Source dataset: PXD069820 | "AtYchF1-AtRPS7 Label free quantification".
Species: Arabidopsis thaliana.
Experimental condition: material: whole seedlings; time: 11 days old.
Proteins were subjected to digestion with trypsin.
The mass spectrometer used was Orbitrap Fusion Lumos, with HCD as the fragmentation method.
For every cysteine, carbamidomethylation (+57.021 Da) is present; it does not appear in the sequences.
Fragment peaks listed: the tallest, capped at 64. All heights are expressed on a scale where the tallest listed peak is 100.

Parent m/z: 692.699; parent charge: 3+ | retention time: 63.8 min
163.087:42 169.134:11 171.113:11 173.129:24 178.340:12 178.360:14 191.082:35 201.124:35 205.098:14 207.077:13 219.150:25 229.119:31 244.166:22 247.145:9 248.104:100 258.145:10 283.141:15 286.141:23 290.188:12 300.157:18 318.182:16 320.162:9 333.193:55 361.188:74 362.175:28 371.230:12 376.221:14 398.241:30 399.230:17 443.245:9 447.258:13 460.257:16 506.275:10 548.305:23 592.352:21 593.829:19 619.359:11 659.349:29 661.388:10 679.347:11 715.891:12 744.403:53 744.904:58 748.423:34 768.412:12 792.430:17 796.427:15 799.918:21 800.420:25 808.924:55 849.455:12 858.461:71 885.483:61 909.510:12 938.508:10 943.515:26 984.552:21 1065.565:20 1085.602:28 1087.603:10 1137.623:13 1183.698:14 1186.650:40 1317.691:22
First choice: (+43.01)-FGIVEGLMTTVHSITATQK (85%) or something unlisted (15%)
Mods: carbamylation on the N-terminus | Formula: C91H150N24O29S | Calculated mass: 2075.0721 Da | Precursor neutral mass: 2075.075 Da | Stretches of unproven order: T17-K19
Ion assignments:
163.087 42 a_1
169.134 11 ?
171.113 11 internal GI
173.129 24 internal TV-CO
178.340 12 ?
178.360 14 ?
191.082 35 b_1
201.124 35 internal TV
205.098 14 ?
207.077 13 ?
219.150 25 ?
229.119 31 internal VE
244.166 22 ?
247.145 9 ?
248.104 100 b_2
258.145 10 y_2-NH3
283.141 15 ?
286.141 23 internal VEG
290.188 12 ?
300.157 18 internal EGL
318.182 16 ?
320.162 9 ?
333.193 55 a_3
361.188 74 b_3
362.175 28 ?
371.230 12 ?
376.221 14 y_3
398.241 30 ?
399.230 17 ?
443.245 9 y_8(2+)
447.258 13 y_4
460.257 16 b_4
506.275 10 ?
548.305 23 y_5
592.352 21 ?
593.829 19 y_11(2+)
619.359 11 ?
659.349 29 y_12(2+)
661.388 10 y_6
679.347 11 ?
715.891 12 y_13(2+)
744.403 53 y_14(2+)
744.904 58 y_14(2+) iso1
748.423 34 y_7
768.412 12 ?
792.430 17 ?
796.427 15 ?
799.918 21 y_15-H2O(2+)
800.420 25 y_15-H2O(2+) iso1
808.924 55 y_15(2+)
849.455 12 y_16-H2O(2+)
858.461 71 y_16(2+)
885.483 61 y_8
909.510 12 ?
938.508 10 ?
943.515 26 y_18(2+)
984.552 21 y_9
1065.565 20 ?
1085.602 28 y_10
1087.603 10 ?
1137.623 13 ?
1183.698 14 ?
1186.650 40 y_11
1317.691 22 y_12